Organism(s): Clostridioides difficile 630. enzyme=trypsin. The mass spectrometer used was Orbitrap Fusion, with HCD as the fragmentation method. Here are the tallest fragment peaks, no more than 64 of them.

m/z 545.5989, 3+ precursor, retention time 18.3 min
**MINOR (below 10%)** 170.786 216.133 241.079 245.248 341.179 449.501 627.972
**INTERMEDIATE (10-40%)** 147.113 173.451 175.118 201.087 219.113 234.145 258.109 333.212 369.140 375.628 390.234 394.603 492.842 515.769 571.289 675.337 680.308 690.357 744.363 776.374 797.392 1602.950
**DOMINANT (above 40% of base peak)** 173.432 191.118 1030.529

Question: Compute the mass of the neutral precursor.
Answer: 1633.775 Da, calculated as (m/z − 1.00728) × 3.

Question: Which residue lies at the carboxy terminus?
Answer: Lysine, K.

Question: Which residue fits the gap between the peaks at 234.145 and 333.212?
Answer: Observed difference: 99.067. Matching residue: valine (V). Residue mass: 99.068.

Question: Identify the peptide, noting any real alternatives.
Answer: FAEEQPDKYHGVSK - secure

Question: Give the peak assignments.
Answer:
m/z 191.118: a2
m/z 1030.529: y9
m/z 515.769: y9++
m/z 219.113: b2
m/z 201.087: internal AE
m/z 571.289: y10-NH3++
m/z 390.234: y4
m/z 234.145: y2
m/z 690.357: y6
m/z 744.363: y13++
m/z 258.109: internal EQ
m/z 147.113: y1
m/z 333.212: y3
m/z 341.179: internal PDK
m/z 216.133: y2-H2O

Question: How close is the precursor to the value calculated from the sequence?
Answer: Theory gives m/z 545.5985; the error is then +0.8 ppm.

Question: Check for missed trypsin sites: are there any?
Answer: 1 missed: after K8.

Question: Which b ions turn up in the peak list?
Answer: b2.